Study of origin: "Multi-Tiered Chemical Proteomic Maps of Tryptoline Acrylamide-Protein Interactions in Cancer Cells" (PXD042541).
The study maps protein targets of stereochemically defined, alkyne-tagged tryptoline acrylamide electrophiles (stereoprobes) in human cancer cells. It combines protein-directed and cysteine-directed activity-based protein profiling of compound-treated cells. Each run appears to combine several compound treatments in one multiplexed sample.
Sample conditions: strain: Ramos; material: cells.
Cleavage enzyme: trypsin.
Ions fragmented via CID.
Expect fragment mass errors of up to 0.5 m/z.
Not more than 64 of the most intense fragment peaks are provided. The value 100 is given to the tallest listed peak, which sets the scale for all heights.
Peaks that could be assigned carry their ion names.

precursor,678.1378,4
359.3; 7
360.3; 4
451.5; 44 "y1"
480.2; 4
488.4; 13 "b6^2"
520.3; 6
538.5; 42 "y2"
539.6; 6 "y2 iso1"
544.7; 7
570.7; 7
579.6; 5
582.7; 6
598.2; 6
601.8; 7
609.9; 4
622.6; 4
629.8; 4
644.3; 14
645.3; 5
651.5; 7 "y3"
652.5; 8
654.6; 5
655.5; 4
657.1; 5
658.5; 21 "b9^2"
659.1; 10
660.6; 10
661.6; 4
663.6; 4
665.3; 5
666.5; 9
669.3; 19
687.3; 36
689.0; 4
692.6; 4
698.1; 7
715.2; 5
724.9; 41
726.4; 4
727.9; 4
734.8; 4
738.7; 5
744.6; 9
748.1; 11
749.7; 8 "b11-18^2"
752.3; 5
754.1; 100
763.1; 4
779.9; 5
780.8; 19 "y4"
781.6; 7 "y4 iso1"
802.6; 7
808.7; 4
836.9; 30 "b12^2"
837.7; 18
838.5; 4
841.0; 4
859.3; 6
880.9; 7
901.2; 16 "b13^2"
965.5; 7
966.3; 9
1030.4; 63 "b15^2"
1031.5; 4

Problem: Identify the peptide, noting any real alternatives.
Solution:
  (+304.21)-SQVDQLLNISLREEELSK(+304.21)	99%

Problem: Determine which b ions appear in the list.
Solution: b6, b9, b12, b13 and b15.

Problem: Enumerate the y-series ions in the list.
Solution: y1, y2, y3 and y4.

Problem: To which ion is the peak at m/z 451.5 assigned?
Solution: The peak at m/z 451.5 is assigned to y1, which represents the last residue (K), charge 1+.